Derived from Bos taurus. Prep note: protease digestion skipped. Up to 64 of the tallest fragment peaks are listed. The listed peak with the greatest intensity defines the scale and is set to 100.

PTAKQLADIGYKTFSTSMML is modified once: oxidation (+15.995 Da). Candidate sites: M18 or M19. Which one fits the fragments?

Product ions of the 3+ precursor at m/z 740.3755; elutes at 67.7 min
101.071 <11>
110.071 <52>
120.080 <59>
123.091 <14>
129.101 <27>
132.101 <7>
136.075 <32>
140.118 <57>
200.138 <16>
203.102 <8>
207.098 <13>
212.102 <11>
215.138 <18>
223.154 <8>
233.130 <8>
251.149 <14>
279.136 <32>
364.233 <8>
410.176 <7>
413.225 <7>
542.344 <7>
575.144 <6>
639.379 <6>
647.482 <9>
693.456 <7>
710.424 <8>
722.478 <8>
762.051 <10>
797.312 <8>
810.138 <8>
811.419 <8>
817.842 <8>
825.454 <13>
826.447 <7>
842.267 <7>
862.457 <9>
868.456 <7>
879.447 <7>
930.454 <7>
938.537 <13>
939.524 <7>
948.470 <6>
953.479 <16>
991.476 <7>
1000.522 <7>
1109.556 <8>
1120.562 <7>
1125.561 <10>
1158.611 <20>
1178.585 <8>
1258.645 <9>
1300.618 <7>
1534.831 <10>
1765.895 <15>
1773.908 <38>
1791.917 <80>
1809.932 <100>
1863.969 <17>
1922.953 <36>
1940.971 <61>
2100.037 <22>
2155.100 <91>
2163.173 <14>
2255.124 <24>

The site that agrees with y2 at 279.136 and b18 at 1940.971 is M19 and not M18. The answer is M19, corresponding to PTAKQLADIGYKTFSTSMM[+15.9949]L.

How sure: confident
Fragment annotation: 101.071 imm Q; 120.080 imm F; 132.101 y1; 136.075 imm Y; 200.138 internal-AK; 215.138 y2-CH4SO; 279.136 y2; 410.176 y3; 413.225 b8++; 639.379 b6; 710.424 b7; 1158.611 b11; 1534.831 b14; 1791.917 b17-H2O; 1809.932 b17; 1922.953 b18-H2O; 1940.971 b18